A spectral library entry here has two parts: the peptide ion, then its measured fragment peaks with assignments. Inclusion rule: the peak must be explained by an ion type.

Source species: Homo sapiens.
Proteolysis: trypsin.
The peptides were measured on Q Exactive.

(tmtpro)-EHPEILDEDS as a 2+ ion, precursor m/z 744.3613
340.19 ... 19 internal-PEI | 360.10 ... 4 internal-DED | 406.26 ... 2 a1 |
434.25 ... 21 b1 | 447.13 ... 3 y4-H2O | 455.75 ... 6 b5 2+ |
512.30 ... 2 b6 2+ | 543.32 ... 21 a2 | 560.22 ... 2 y5-H2O |
568.30 ... 12 internal-PEILD | 571.31 ... 100 b2 | 578.23 ... 5 y5 |
634.33 ... 4 b8 2+ | 668.37 ... 2 b3 | 691.31 ... 4 y6 |
691.84 ... 2 b9 2+ | 697.34 ... 2 internal-PEILDE | 769.41 ... 3 a4 |
797.41 ... 29 b4 | 882.50 ... 9 a5 | 899.40 ... 3 y8-H2O |
910.49 ... 25 b5 | 917.41 ... 21 y8 | 1023.58 ... 12 b6
Estimated probability: 0.99

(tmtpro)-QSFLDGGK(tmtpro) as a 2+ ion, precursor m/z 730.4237
305.21 ... 17 tag ion | 405.28 ... 10 a1 | 433.27 ... 52 b1 |
451.32 ... 14 y1 | 508.35 ... 11 y2 | 520.31 ... 15 b2 |
565.36 ... 98 y3 | 667.37 ... 14 b3 | 680.39 ... 29 y4 |
780.46 ... 28 b4 | 793.47 ... 21 y5 | 895.48 ... 100 b5 |
1027.57 ... 36 y7
Estimated probability: 0.99

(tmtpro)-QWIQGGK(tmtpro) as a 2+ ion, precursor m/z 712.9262
305.21 ... 34 tag ion | 433.27 ... 100 b1 | 565.36 ... 63 y3 |
591.35 ... 18 a2 | 619.35 ... 37 b2 | 693.42 ... 56 y4 |
732.43 ... 63 b3 | 806.50 ... 45 y5 | 860.50 ... 41 b4 |
992.58 ... 59 y6
Estimated probability: 0.95

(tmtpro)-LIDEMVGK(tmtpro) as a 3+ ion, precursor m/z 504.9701
305.21 ... 10 tag ion | 451.32 ... 13 y1 | 531.38 ... 8 b2 |
607.41 ... 19 y3 | 646.41 ... 25 b3 | 775.45 ... 100 b4 |
906.49 ... 32 b5
Estimated probability: 0.99

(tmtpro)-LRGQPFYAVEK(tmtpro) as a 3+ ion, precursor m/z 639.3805
451.32 ... 87 y1 | 562.35 ... 9 y2-H2O | 580.36 ... 100 y2 |
619.35 ... 8 b8 2+ | 679.43 ... 46 y3 | 742.45 ... 69 b4-NH3 |
750.47 ... 59 y4 | 759.48 ... 24 b4 | 1166.66 ... 27 b7 |
1237.70 ... 42 b8
Estimated probability: 0.99

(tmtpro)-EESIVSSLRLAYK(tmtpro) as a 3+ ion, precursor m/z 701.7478
305.21 ... 11 tag ion | 406.26 ... 3 a1 | 434.26 ... 21 b1 |
451.32 ... 100 y1 | 614.38 ... 12 y2 | 650.33 ... 5 b3 |
685.42 ... 10 y3 | 763.42 ... 11 b4 | 798.50 ... 10 y4 |
862.48 ... 10 b5
Estimated probability: 0.99